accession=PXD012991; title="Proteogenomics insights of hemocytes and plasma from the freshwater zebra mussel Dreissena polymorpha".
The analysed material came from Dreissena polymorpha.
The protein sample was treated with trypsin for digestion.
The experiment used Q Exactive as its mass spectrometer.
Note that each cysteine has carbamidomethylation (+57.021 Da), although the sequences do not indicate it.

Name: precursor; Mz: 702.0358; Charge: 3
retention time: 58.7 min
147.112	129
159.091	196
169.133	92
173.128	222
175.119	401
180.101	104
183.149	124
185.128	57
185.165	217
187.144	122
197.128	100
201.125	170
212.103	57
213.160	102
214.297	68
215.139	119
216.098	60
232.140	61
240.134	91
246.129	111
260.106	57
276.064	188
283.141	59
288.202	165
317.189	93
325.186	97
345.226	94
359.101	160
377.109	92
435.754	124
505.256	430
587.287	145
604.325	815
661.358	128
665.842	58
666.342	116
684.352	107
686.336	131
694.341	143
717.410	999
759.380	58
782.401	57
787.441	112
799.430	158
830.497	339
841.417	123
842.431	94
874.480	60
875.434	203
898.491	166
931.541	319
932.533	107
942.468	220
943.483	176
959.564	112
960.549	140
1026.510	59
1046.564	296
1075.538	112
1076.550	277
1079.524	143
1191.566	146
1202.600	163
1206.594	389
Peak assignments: 175.119: y1 | 185.165: internal LV-CO | 187.144: internal TL-CO | 197.128: internal TL-H2O | 213.160: internal LV | 215.139: internal TL | 232.140: y2 | 260.106: internal VC | 276.064: internal CD | 283.141: b3-NH3 | 345.226: y3 | 505.256: y4 | 587.287: b10++ | 604.325: y5 | 686.336: b6 | 694.341: b12++ | 717.410: y6 | 782.401: b7-NH3 | 799.430: b7 | 830.497: y7 | 898.491: b8 | 931.541: y8 | 1046.564: y9 | 1206.594: y10
Likeliest peptide: NGKKEELVCDTLLVCIGR - 0.99
Modified residues: only the fixed ones; Precursor mass error: +1.9 ppm; Intensity explained: 55%; Cleavages seen: 12 of 17; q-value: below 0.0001; Protein match: Dihydrolipoyl dehydrogenase (DPMN_117738, A0A9D4GJK4); Location: 295-312; Species: Dreissena polymorpha; Measured neutral mass: 2103.086 Da; Stretches of unproven order: N1-E6